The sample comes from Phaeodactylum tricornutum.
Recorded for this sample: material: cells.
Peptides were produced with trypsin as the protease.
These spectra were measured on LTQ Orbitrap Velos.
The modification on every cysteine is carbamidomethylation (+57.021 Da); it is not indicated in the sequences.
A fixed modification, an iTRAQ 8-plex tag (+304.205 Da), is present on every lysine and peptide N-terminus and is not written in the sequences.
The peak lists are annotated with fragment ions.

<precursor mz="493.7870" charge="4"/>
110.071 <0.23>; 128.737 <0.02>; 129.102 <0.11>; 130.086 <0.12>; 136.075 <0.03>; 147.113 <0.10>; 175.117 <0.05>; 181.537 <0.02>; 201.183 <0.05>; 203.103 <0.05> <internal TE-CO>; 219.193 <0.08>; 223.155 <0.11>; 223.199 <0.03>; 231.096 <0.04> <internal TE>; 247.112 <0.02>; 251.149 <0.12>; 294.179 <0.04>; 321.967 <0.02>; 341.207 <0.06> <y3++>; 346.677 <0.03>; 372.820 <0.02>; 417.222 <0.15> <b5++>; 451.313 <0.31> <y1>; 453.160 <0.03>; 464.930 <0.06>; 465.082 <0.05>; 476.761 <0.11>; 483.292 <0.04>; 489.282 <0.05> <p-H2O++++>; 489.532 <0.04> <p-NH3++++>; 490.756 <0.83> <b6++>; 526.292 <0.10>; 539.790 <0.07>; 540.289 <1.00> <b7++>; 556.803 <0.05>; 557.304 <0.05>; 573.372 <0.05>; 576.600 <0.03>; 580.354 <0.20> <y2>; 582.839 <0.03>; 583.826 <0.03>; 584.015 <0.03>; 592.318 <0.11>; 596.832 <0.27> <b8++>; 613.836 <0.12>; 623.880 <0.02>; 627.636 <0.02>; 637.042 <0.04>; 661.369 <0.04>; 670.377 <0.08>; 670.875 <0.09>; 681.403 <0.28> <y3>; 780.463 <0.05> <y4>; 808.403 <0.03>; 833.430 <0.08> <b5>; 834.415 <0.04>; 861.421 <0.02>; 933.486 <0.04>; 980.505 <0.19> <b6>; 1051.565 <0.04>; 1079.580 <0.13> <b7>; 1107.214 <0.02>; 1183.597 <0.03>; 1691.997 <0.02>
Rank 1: RDDAAFVLVTEK
Certainty: 99%
Calculated mass: 1971.1250 Da; Precursor mass error: -3.1 ppm; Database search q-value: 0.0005; Source protein: Homoserine dehydrogenase (PTTT1_LOCUS54765, A0A8J9TFZ9); Location: 405-416; Residues whose order the peaks leave open: R1-A5